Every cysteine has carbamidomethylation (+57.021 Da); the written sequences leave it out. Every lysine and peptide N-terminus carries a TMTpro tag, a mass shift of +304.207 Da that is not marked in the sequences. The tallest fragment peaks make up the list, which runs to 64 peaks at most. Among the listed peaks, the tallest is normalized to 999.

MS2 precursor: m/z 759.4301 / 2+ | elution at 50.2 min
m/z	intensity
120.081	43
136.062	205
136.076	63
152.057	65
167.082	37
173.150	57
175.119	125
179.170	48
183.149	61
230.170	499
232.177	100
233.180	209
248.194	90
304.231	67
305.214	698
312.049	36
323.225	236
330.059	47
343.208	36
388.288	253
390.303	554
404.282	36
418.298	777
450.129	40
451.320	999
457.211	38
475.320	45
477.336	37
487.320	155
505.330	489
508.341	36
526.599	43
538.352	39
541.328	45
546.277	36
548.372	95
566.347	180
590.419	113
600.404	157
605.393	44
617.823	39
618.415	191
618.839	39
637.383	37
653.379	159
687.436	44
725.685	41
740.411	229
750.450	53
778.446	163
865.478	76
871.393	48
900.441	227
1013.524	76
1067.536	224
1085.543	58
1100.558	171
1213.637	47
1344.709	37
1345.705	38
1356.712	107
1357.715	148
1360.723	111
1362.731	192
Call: ISICSSDK
Conf.: near certain, 99%
Monoisotopic mass: 1516.8416 Da; Precursor error: +2.6 ppm; Matched intensity: 61%; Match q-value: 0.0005; Protein: Histone deacetylase 1 (Hdac1, O09106); Residues whose order the peaks leave open: none
Explained peaks: {"451.32": "y1 +K", "566.35": "y2 +D", "653.38": "y3 +S", "740.41": "y4 +S", "900.44": "y5 +C", "1013.52": "y6 +I", "1100.56": "y7 +S", "418.30": "b1 +I", "505.33": "b2 +S", "618.42": "b3 +I", "778.45": "b4 +C", "865.48": "b5 +S", "1067.54": "b7 +SD", "487.32": "b2-H2O", "600.40": "b3-H2O", "390.30": "a1", "477.34": "a2", "590.42": "a3", "750.45": "a4", "450.13": "int. CSSD", "305.21": "whole tag"}

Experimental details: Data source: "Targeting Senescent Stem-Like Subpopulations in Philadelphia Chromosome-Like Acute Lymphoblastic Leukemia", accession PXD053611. Sample organism: Mus musculus. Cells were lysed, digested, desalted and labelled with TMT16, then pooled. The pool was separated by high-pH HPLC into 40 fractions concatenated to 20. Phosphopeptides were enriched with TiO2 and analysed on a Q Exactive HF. Sample conditions: run type: fraction series; material: leukemia cells from xenograft; health: CRLF2-rearranged Ph-like B-cell acute lymphoblastic leukemia; treatment: ruxolitinib in vivo; extract: TiO2 phosphopeptide enrichment; mixed channels: ruxolitinib 0, 3, 7, 28, 56 days in two xenograft models; fraction: 2. For digestion, trypsin was used. Spectra were recorded on Q Exactive HF using HCD fragmentation.